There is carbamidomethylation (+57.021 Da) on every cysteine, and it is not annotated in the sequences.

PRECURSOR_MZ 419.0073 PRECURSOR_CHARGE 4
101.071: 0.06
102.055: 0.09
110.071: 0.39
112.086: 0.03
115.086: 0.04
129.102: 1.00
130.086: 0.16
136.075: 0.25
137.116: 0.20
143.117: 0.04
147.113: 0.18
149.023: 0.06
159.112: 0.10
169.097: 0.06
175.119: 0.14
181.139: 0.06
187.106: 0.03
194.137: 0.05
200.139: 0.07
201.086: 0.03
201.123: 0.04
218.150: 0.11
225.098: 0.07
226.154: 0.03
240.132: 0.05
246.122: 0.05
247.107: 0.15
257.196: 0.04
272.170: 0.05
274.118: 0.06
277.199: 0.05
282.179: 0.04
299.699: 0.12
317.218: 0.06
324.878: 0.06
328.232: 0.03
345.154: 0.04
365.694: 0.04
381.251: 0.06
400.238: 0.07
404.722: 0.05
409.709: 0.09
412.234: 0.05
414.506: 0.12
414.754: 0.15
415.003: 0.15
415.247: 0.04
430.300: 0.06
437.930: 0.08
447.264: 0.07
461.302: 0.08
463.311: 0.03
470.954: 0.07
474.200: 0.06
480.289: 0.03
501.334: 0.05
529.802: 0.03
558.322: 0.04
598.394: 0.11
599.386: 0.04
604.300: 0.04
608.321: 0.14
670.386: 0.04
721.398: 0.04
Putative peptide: QYAEKKAKKPALVAK
Match probability: 0.99
Lower-ranked matches: none in contention
Modifications: none | Chemical formula: C77H133N21O20 | Share of listed intensity explained: 58% | Bonds covered: 8 of 14 | Source protein: Elongation factor 1-delta (EEF1D, P29692) | Protein positions: 181-195 | Species: Homo sapiens | Neutral mass: 1672.000 Da
Assigned peaks:
mz,ion
129.10,y1-H2O
136.08,imm. Y
147.11,y1
130.09,y1-NH3
414.75,parent-NH3(4+)
415.00,parent-NH3(4+) 13C
299.70,y6(2+)
414.51,parent-H2O(4+)
218.15,y2
598.39,y6
159.11,y3(2+)
102.06,imm. E
461.30,y13(3+)
200.14,y2-H2O
430.30,y4
317.22,y3
474.20,b4-H2O
101.07,a1
381.25,int(PALV)
274.12,b2-H2O
501.33,y5
282.18,int(PAL)
670.39,b12-NH3(2+)
415.25,b11(3+)
345.15,b3-H2O
201.12,y2-NH3
365.69,b6-H2O(2+)
328.23,int(KKA)
463.31,y9(2+)
529.80,b9-NH3(2+)

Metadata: Organism of origin: Homo sapiens. Experimental condition: material: cell lysate; method: SILAC, Q Exactive; silac pair: MCF-10A vs MCF-7. For digestion, trypsin was used. Fragmentation mode: HCD.